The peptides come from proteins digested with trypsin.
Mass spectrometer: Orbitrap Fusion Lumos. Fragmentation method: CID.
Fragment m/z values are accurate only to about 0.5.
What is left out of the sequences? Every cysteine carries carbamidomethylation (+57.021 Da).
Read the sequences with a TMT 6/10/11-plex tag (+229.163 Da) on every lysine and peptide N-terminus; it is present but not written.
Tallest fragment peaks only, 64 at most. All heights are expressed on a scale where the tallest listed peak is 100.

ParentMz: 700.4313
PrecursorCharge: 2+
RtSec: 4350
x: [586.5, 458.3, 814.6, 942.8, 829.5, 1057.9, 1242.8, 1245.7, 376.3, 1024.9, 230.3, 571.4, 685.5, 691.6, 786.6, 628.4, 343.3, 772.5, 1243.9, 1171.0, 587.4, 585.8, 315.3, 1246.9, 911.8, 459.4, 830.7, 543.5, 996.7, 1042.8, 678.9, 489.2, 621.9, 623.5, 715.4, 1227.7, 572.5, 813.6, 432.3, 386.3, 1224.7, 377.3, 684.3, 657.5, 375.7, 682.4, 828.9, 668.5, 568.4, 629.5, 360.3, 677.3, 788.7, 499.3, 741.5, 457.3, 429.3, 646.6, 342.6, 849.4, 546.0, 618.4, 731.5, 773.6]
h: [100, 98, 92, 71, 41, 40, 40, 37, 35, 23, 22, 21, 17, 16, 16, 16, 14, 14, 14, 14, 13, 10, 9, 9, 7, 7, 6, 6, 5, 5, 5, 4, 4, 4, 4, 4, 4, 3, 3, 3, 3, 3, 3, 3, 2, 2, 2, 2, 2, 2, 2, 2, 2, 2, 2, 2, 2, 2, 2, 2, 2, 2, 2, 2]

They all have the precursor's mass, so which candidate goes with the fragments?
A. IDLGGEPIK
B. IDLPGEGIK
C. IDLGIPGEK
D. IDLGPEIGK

Which one? A, IDLGGEPIK. For the b and y ions, the match counts are 17 for A, 12 for B, 12 for C and 12 for D.

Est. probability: 99%
Ions assigned:
m/z 586.5: y3
m/z 458.3: b2
m/z 814.6: b6
m/z 942.8: y7
m/z 829.5: y6
m/z 1057.9: y8
m/z 376.3: y1
m/z 571.4: b3
m/z 685.5: b5
m/z 691.6: prec-18^2
m/z 786.6: a6
m/z 628.4: b4
m/z 343.3: b1
m/z 772.5: y5
m/z 587.4: y3 M+1
m/z 315.3: a1
m/z 459.4: b2 M+1
m/z 830.7: y6 M+1
m/z 543.5: a3
m/z 996.7: a8
m/z 715.4: y4
m/z 572.5: b3 M+1
m/z 377.3: y1 M+1
m/z 657.5: a5
m/z 668.5: b5-17
m/z 568.4: y3-18
m/z 629.5: b4 M+1
m/z 773.6: y5 M+1